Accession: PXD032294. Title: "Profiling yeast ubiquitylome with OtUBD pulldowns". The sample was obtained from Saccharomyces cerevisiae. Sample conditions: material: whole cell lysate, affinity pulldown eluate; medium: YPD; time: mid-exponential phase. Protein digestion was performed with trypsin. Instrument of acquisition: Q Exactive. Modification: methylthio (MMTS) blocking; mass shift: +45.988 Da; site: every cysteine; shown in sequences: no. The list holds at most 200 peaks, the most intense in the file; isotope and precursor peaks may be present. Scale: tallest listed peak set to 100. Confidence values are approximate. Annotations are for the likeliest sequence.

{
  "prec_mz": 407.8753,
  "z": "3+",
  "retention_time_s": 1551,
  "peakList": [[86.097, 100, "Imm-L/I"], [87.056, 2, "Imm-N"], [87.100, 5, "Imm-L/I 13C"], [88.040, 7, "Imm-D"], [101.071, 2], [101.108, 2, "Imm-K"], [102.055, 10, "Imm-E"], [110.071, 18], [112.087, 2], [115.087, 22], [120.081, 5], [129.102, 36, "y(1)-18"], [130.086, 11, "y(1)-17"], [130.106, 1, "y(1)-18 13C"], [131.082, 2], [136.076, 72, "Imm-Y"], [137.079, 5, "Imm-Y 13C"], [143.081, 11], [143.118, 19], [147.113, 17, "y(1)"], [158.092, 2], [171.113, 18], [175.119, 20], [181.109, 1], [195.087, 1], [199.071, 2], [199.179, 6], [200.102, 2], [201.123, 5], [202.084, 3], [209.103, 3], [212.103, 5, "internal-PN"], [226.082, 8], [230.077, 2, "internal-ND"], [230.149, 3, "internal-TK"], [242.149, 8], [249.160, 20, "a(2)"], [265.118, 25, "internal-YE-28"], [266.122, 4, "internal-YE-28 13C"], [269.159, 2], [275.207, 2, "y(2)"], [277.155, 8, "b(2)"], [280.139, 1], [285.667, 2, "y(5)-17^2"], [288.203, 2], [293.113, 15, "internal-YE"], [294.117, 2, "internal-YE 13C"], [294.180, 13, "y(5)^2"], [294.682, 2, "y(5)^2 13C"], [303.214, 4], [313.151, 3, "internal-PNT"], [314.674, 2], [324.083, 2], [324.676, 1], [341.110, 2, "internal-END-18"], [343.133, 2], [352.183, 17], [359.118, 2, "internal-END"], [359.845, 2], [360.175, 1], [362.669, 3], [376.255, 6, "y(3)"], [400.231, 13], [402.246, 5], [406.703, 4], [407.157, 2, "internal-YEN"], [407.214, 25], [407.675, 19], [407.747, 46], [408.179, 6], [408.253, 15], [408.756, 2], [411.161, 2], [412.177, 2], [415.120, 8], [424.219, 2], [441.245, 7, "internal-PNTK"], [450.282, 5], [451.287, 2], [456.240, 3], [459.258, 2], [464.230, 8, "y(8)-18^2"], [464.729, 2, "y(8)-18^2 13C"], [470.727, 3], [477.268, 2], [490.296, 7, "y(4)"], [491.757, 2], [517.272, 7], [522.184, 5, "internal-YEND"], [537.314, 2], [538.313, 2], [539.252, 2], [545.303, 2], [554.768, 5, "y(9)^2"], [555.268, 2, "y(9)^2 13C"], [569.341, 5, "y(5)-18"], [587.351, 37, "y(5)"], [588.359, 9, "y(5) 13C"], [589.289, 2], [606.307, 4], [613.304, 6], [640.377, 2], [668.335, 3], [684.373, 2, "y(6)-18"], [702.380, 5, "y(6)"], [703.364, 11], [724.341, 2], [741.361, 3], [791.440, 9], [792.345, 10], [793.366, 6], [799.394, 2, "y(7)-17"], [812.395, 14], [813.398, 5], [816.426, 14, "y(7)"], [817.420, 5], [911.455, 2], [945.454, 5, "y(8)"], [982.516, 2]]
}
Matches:
1) IYENDPNTKK (0.99)
Cleavages seen: 9 of 9 | Protein: Delta(7)-sterol 5(6)-desaturase ERG3 (ERG3, P32353) | Observed mass: 1220.604 Da | Order taken from the database: none